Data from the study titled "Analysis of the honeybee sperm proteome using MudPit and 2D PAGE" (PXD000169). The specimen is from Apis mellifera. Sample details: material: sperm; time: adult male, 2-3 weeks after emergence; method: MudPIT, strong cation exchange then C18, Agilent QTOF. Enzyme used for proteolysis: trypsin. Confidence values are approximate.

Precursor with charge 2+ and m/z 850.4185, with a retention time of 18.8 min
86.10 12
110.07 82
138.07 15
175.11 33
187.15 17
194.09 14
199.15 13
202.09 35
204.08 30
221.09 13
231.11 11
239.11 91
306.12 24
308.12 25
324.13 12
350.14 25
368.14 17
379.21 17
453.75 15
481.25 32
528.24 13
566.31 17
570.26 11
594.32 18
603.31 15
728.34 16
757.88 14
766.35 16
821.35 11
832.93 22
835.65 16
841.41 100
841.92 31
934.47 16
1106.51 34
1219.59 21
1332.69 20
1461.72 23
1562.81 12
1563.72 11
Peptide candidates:
* HTEILGDTMVDLAER (almost certain, 99%)
Formula: C71H118N20O26S; Calculated monoisotopic mass: 1698.8247 Da; Matched intensity: 58%; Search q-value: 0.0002; Taxon: Apis mellifera; Stretches of unproven order: G6-D7, T8-V10, D11-R15
Fragment matches: 86.10 (imm(L/I)) | 110.07 (imm(H)) | 239.11 (b2) | 350.14 (b3-H2O) | 368.14 (b3) | 481.25 (b4) | 594.32 (b5) | 603.31 (y5) | 766.35 (b7) | 841.41 (parent-H2O(2+)) | 841.92 (parent-NH3(2+)) | 934.47 (y8) | 1106.51 (y10) | 1219.59 (y11) | 1332.69 (y12) | 1461.72 (y13) | 1562.81 (y14)